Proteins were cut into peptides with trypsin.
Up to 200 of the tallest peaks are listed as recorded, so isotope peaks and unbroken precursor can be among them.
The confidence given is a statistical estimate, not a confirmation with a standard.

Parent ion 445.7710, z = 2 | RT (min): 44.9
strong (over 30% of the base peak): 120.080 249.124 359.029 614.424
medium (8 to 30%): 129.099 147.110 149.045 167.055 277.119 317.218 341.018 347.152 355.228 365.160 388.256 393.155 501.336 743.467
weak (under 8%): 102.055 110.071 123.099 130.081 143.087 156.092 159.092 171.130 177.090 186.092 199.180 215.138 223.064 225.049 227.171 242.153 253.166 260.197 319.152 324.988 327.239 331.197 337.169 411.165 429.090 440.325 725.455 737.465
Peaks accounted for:
- y2, 260.197
- y3, 317.218
- y4, 388.256
- y5, 501.336
- y6, 614.424
- y7, 743.467
- b2, 277.119
- y7-H2O, 725.455
- a2, 249.124
- imm. E, 102.055
- imm. F, 120.080
Peptide: FELIAGLK
Match confidence: 0.99
Modifications: none | Chemical formula: C43H71N9O11 | Theoretical neutral mass: 889.5273 Da | Precursor error: +0.2 ppm | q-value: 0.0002